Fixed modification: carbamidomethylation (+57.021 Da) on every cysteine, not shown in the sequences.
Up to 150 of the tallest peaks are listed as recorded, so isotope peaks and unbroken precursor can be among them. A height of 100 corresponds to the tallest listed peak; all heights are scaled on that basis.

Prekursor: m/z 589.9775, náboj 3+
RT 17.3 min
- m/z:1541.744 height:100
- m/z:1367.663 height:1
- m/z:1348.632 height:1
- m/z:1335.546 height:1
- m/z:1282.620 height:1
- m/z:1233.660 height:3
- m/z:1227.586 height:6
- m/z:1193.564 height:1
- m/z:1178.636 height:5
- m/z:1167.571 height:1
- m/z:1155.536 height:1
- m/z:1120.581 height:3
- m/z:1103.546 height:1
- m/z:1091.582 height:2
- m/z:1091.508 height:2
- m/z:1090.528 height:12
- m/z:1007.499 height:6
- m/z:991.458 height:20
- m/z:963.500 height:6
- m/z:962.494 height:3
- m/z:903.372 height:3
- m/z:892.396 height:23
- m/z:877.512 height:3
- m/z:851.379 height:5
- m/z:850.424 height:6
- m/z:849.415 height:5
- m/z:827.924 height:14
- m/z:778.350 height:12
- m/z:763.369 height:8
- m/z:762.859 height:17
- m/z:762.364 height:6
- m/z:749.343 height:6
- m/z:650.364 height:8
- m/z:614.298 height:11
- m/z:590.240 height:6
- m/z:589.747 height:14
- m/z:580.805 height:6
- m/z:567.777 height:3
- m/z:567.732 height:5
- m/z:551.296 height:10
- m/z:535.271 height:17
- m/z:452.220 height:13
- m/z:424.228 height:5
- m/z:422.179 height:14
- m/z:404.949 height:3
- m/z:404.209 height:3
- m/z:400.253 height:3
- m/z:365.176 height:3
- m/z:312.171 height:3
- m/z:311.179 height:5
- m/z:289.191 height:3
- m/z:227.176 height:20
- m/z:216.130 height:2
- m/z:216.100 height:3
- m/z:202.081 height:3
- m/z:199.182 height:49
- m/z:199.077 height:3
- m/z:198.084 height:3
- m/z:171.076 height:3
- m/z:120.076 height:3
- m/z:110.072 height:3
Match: LISNIHVVNNEICSR
Conf.: 99%
Modifications: only the fixed ones; Chemical formula: C74H126N24O24S; Calculated monoisotopic mass: 1766.9098 Da; Intensity explained: 65%; Backbone bonds with an ion: 9 of 14; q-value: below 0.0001; Residues whose order the peaks leave open: S3-I5, N10-E11, C13-R15
Peaks accounted for: y3 422.18 | y4 535.27 | y6 778.35 | y7 892.40 | y8 991.46 | y9 1090.53 | y10 1227.59 | y10++ 614.30 | y13 1541.74 | y14++ 827.92 | b2 227.18 | b11 1233.66 | y13-H2O++ 762.36 | y13-NH3++ 762.86 | a2 199.18 | int. SN 202.08 | Imm-H 110.07

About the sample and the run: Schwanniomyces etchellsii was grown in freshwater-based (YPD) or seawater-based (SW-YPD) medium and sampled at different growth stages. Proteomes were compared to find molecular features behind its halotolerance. Digestion enzyme: trypsin. The instrument used was TripleTOF 6600+.